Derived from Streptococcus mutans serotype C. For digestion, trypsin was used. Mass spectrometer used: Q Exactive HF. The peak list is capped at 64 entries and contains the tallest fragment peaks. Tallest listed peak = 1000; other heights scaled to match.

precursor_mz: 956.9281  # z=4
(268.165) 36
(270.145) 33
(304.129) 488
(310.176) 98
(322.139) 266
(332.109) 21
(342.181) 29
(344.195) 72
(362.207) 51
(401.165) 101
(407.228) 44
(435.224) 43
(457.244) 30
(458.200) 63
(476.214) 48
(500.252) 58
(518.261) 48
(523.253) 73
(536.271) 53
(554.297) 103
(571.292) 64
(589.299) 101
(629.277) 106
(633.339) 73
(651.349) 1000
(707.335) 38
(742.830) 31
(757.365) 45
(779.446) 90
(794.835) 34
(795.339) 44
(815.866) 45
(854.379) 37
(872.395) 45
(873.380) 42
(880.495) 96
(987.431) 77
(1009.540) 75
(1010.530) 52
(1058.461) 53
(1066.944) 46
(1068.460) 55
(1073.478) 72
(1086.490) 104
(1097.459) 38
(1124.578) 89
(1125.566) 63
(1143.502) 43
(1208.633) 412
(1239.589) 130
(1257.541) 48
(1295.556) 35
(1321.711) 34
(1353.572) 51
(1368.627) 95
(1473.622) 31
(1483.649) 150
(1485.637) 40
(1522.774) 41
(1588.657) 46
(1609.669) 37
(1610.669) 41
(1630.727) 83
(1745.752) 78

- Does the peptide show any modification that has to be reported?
  Modifications to report: none.

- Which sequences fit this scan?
  #1 SSFLTAPTSDLDKDDVGNSEDFDEDDETKPPFYK (confident)

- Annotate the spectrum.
  internal TAP at 270.145, b3-H2O at 304.129, y2 at 310.176, b3 at 322.139, internal SED at 332.109, internal PPF at 342.181, internal FLT-H2O at 344.195, internal FLT at 362.207, internal PTSD at 401.165, a4 at 407.228, b4 at 435.224, y3 at 457.244, b5-H2O at 518.261, b5 at 536.271, y4 at 554.297, b6-H2O at 589.299, internal PTSDLD at 629.277, y5 at 651.349, y6 at 779.446, y13 2+ at 815.866, y14 2+ at 873.380, y7 at 880.495, y8 at 1009.540, y18 2+ at 1066.944, y10 at 1239.589, y22 2+ at 1295.556, y11 at 1368.627, y12 at 1483.649, y13 at 1630.727, y14 at 1745.752

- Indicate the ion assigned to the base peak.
  The peak at m/z 651.349 comes from y5, that is, the last 5 residues (PPFYK), charge 1+.

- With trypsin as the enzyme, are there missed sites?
  The peptide has 1, after K13.